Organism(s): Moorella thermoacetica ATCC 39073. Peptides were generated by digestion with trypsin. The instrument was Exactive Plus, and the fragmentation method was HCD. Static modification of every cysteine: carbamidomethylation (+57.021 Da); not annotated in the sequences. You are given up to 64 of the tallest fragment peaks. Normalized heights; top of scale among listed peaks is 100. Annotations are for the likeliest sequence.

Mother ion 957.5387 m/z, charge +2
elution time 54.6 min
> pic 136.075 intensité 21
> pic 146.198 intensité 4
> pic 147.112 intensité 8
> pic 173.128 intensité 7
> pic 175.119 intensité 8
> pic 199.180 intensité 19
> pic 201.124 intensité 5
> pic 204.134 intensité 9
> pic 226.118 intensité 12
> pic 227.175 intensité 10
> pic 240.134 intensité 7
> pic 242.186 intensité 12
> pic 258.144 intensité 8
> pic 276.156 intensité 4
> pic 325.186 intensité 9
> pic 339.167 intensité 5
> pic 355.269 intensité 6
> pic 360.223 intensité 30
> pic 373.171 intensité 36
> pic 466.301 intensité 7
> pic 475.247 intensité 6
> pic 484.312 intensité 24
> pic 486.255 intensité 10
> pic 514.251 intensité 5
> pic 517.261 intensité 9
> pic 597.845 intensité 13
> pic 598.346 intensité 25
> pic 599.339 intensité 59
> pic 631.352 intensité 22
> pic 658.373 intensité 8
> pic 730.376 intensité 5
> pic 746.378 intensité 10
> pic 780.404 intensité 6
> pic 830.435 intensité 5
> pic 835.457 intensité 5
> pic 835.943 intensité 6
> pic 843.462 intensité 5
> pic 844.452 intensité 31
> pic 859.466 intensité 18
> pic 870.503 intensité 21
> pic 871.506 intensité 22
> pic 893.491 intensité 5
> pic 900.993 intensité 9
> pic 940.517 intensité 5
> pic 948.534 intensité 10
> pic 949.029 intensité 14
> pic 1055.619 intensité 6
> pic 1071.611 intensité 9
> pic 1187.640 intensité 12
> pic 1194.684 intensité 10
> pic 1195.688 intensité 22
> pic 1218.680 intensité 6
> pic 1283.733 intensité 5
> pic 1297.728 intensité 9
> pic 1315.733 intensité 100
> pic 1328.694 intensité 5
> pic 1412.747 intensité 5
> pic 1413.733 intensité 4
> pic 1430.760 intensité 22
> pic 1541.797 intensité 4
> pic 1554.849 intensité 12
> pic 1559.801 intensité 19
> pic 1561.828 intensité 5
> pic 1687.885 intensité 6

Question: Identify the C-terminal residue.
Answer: That is lysine (K).

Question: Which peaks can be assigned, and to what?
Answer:
- y1 +K, 147.112
- y2 +G, 204.134
- y4 +GV, 360.223
- y5 +D, 475.247
- y6 +R, 631.352
- y7 +D, 746.378
- y8 +L, 859.466
- y10 +IV, 1071.611
- y11 +F, 1218.680
- y12 +P, 1315.733
- y12^2, 658.373
- y13 +D, 1430.760
- y14 +E, 1559.801
- y14^2, 780.404
- y15 +K, 1687.885
- y15^2, 844.452
- y16^2 +L, 900.993
- b2 +IL, 227.175
- b3 +K, 355.269
- b4 +E, 484.312
- b5 +D, 599.339
- b7 +PF, 843.462
- b9 +IV, 1055.619
- b13, 1554.849
- y9-H2O, 940.517
- y12-H2O, 1297.728
- y13-H2O, 1412.747
- y13-NH3, 1413.733
- y14-H2O, 1541.797
- y15-NH3^2, 835.943
- b4-H2O, 466.301
- a2, 199.180
- p-H2O^2, 948.534
- p-NH3^2, 949.029
- internal KE-H2O, 240.134
- internal LK, 242.186
- internal KE, 258.144
- internal KED, 373.171
- internal LKED, 486.255

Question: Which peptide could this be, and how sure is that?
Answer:
  ILKEDPFIVLDRDGVGK 0.99

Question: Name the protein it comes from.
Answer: Pyruvate, phosphate dikinase (Moth_0607, Q2RKV2), residues 801 to 817; the same sequence is also encoded elsewhere (other genes: 1).

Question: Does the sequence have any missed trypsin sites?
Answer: 2, C-terminal to K3 and R12.